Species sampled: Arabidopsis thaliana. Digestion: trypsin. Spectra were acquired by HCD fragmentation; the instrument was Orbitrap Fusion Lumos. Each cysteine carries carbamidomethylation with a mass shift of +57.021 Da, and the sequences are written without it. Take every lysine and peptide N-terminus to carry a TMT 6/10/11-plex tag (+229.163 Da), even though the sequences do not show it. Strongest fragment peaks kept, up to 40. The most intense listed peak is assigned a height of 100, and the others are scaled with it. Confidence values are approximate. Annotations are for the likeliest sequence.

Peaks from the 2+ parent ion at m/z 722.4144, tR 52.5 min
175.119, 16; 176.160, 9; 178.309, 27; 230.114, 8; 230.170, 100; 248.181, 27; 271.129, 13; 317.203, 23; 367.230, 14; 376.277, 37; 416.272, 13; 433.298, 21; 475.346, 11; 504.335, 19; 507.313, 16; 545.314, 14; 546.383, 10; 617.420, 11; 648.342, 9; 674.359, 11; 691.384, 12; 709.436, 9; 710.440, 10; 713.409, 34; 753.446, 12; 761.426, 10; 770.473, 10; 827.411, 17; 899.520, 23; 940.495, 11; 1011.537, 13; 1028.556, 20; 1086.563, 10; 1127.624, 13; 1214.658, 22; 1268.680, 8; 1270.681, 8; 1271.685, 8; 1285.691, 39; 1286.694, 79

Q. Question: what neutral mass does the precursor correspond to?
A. 1442.814 Da, the result of (m/z minus 1.00728) times 2.

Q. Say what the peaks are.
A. y1 +K at 376.277, y2 +G at 433.298, y3 +A at 504.335, y4 +L at 617.420, y5 +H(ox) at 770.473, y6 +E at 899.520, y7 +E at 1028.556, y8 +V at 1127.624, b1 +S at 317.203, b2 +V at 416.272, b3 +E at 545.314, b4 +E at 674.359, b5 +H(ox) at 827.411, b6 +L at 940.495, b7 +A at 1011.537, y5-NH3 at 753.446, prec-H2O^2 at 713.409, tag ion at 230.170

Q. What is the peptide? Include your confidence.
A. SVEEH(ox)LAGK [0.90]

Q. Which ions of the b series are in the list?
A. b1, b2, b3, b4, b5, b6 and b7.